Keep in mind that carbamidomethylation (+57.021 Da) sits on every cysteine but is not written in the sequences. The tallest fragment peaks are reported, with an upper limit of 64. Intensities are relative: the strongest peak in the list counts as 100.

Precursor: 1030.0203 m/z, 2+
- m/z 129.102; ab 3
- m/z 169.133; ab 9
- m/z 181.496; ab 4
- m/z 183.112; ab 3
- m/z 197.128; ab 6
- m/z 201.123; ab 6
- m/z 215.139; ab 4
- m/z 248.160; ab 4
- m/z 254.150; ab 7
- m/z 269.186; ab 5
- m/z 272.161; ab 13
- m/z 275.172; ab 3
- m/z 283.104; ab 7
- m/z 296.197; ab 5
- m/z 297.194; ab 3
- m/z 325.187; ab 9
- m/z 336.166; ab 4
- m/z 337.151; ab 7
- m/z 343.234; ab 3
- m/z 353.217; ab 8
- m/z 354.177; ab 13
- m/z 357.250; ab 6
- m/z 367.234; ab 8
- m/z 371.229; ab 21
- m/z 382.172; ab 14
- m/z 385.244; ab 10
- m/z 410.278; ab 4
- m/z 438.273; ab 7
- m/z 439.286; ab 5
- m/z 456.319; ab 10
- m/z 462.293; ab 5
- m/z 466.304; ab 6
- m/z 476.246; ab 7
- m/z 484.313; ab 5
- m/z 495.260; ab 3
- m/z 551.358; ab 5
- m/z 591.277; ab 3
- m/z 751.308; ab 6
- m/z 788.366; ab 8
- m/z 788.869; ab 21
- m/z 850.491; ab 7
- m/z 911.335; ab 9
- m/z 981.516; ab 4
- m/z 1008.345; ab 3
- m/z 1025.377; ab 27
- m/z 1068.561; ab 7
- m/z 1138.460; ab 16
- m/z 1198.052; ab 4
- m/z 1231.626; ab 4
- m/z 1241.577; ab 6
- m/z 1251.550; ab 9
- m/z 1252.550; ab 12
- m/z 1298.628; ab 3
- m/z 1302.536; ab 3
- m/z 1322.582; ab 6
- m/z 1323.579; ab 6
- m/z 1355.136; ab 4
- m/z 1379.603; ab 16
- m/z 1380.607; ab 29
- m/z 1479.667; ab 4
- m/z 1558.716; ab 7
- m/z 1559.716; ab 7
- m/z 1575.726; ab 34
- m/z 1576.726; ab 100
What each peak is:
mz,ion
129.102,y1-H2O
183.112,b2-H2O
201.123,b2
254.150,internal PVG
272.161,internal TLG
275.172,y3
296.197,b3-H2O
325.187,internal PVGA
343.234,a4
353.217,b4-H2O
367.234,internal GLPV
371.229,b4
385.244,internal TLGL
438.273,internal PVGAL
456.319,a5
466.304,b5-H2O
476.246,y5
484.313,b5
551.358,internal PVGALI
591.277,y6
751.308,y7
788.366,y15 2+
911.335,y8
1008.345,y9-NH3
1025.377,y9
1138.460,y10
1251.550,y11
1252.550,y11 isotope
1322.582,y12
1323.579,y12 isotope
1379.603,y13
1575.726,y15
Call: VTLGLPVGALINCCDNSGAK
Reliability: confident, 99%
PTMs: only the fixed ones
Formula: C86H147N25O29S2
Calculated monoisotopic mass: 2058.0238 Da
Precursor error: +1.1 ppm
Bonds covered: 13 of 19
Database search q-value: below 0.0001
Precursor neutral mass: 2058.026 Da
Residues whose order the peaks leave open: V1-T2, L3-G4, P6-V7, N16-S17, G18-K20

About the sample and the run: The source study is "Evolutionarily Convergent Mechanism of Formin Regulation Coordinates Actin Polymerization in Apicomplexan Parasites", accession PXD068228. Sample origin: Toxoplasma gondii ME49. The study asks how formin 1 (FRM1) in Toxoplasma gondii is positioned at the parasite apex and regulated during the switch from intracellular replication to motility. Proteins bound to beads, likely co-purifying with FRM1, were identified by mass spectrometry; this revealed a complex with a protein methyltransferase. Sample details: strain: ME49; extract: in-gel tryptic digest. Proteins were digested with trypsin. The mass spectrometer used for acquisition was Orbitrap Eclipse.